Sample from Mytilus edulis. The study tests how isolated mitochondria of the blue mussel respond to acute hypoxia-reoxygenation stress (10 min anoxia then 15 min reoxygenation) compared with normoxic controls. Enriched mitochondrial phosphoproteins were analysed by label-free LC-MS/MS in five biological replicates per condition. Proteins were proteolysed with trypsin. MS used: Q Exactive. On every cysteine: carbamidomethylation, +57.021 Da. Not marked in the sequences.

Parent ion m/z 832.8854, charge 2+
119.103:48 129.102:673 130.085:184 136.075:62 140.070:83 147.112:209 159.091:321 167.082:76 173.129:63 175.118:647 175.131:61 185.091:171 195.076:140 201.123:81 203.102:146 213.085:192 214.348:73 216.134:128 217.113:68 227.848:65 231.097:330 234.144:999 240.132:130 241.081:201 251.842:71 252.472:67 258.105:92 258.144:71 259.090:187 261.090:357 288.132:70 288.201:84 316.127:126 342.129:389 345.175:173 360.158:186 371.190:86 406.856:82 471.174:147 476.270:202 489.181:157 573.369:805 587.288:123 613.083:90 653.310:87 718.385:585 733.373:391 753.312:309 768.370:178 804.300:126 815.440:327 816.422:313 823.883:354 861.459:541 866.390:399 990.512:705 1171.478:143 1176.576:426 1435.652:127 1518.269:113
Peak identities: y1+ 147.112; y2+ 234.144; y4+ 476.270; y6+ 733.373; y7+ 861.459; y8+ 990.512; y9+ 1176.576; y10++ 653.310; y12++ 768.370; b2+ 231.097; b4+ 489.181; b6+ 804.300; y1-H2O+ 129.102; y1-NH3+ 130.085; y2-H2O+ 216.134; y3-H2O+ 345.175; b2-H2O+ 213.085; b3-H2O+ 342.129; b4-H2O+ 471.174; b9-H2O+ 1171.478; a2+ 203.102; parent-H2O++ 823.883; internal-EK-H2O 240.132; internal-EE-H2O 241.081; internal-EQ 258.105; internal-EK 258.144; internal-EE 259.090; internal-EW-CO 288.132; internal-EW 316.127; internal-EQL 371.190; immonium W 159.091
Top candidate: ETEEWEKEQLESK, 99%
Mods: none
Molecular formula: C71H109N17O29
Bonds covered: 10 of 12
Source protein: SCRIB (MEDL_5101, A0A8S3Q6B9)
Residues: 1259-1271
Neutral mass: 1663.756 Da
Stretches of unproven order: E8-Q9, L10-E11